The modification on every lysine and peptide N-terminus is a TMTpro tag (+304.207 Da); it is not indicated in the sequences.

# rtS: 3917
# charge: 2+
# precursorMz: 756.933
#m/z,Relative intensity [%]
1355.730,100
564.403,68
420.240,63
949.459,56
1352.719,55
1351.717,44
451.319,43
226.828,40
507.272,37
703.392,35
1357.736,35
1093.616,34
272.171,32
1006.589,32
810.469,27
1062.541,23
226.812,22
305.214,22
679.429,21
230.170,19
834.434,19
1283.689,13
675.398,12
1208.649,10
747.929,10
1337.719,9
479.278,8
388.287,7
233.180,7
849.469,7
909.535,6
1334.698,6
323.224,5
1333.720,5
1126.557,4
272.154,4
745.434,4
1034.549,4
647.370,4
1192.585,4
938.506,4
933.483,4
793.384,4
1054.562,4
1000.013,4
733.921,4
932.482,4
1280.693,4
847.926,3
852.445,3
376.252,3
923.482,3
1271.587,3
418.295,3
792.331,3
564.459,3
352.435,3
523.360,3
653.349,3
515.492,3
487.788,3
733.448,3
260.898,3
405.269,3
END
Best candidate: DSPVMDLK
ID confidence: high, 99%
Modified residues: only the fixed ones | Theoretical neutral mass: 1511.8515 Da | Backbone bonds with an ion: 7 of 7 | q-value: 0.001 | Species: Bdellovibrio bacteriovorus | Precursor neutral mass: 1511.851 Da | Stretches of unproven order: none
Fragment annotation:
305.21: cleaved tag
420.24: b1
451.32: y1
479.28: a2
507.27: b2
564.40: y2
675.40: a4
679.43: y3
703.39: b4
747.93: parent-H2O²⁺
810.47: y4
834.43: b5
909.54: y5
949.46: b6
1006.59: y6
1034.55: a7
1062.54: b7
1093.62: y7

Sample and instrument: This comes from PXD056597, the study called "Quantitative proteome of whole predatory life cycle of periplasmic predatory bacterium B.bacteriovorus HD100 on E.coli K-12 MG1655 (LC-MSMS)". Organism: Bdellovibrio bacteriovorus HD100. The sample: strain: HD100 and K-12 MG1655; material: cell pellet; genotype: wild type; medium: Ca/HEPES buffer. Digest: trypsin. Instrument for these spectra: Orbitrap Fusion Lumos.